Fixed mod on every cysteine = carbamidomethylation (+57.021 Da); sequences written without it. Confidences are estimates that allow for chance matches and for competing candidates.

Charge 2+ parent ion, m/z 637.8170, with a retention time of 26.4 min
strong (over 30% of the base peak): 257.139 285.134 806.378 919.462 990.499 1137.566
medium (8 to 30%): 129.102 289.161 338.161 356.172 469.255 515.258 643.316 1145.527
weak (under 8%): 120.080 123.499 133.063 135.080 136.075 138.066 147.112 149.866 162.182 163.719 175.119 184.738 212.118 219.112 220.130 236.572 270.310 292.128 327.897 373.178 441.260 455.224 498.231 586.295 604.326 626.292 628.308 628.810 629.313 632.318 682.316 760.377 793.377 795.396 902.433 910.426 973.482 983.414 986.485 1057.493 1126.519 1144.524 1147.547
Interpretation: HFALYGAPEGGR - 0.99
Mods: none | Chemical formula: C58H83N17O16 | Calculated monoisotopic mass: 1273.6204 Da | Precursor error: -0.7 ppm | Explained intensity: 83% | Bond coverage: 9 of 11 | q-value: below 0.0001 | Residues the ladder does not order: P8-E9
Fragment annotation:
m/z 990.499: y10
m/z 285.134: b2
m/z 1137.566: y11
m/z 257.139: a2
m/z 806.378: y8
m/z 919.462: y9
m/z 643.316: y7
m/z 338.161: b3-H2O
m/z 356.172: b3
m/z 515.258: y5
m/z 469.255: b4
m/z 289.161: y3
m/z 175.119: y1
m/z 120.080: F immonium
m/z 498.231: y5-NH3
m/z 629.313: precursor-H2O++ iso1
m/z 441.260: a4
m/z 628.810: precursor-H2O++
m/z 632.318: b5
m/z 586.295: y6
m/z 760.377: b7
m/z 219.112: internal FA
m/z 136.075: Y immonium
m/z 604.326: a5
m/z 292.128: internal YGA
m/z 626.292: y7-NH3
m/z 902.433: y9-NH3
m/z 973.482: y10-NH3

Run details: The biological source of the sample is Flavobacterium johnsoniae UW101. Sample conditions: strain: UW101; extract: SDS-PAGE gel bands, trypsin digest. The peptides result from digestion with trypsin. What were the spectra measured on? Orbitrap Fusion Lumos.